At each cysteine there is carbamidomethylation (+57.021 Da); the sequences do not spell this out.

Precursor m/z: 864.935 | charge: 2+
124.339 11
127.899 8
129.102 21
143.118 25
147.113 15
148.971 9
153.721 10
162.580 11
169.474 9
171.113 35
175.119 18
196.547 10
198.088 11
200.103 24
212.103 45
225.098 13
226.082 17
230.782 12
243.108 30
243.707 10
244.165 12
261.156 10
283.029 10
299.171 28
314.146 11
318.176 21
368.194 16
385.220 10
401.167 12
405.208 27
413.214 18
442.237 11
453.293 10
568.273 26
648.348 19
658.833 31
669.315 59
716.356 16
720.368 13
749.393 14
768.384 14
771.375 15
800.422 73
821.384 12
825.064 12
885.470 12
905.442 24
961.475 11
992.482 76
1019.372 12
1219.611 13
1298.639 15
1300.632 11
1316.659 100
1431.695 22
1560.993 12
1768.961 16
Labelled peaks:
y(1) +K	147.113
y(2) +N	261.156
y(3) +G	318.176
y(4) +S	405.208
y(5) +Y	568.273
y(6) +T	669.315
y(7) +V	768.384
y(8) +H	905.442
y(9) +S	992.482
y(11) +NI	1219.611
y(12) +P	1316.659
y(12)++	658.833
b(2) +VA	171.113
b(3) +Q	299.171
b(4) +N	413.214
b(9)	961.475
y(1)-H2O	129.102
y(12)-H2O	1298.639
y(14)-NH3++	771.375
b(7)-NH3	720.368
a(2)	143.118
a(4)	385.220
internal AQ	200.103
internal NP	212.103
internal SH	225.098
internal QN	243.108
internal AQN	314.146
internal PNISHV	648.348
Plausible peptides:
1) VAQNPNISHVTYSGNK, 99%
Elemental formula: C74H117N23O25; Theoretical neutral mass: 1727.8591 Da; Intensity explained: 64%; Backbone bonds with an ion: 13 of 15; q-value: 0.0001; Protein: Aldehyde dehydrogenase 16 family, member A1 (aldh16a1, A0A671X9Q7); Organism: Sparus aurata; Observed mass: 1727.855 Da; Residues the ladder does not order: V1-A2, N6-I7

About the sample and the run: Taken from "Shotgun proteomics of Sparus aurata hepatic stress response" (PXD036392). This sample is of Sparus aurata origin. Sample conditions: material: liver; trial: hypoxia; time: 48 h. Proteolytic enzyme: trypsin. MS/MS acquired on Q Exactive.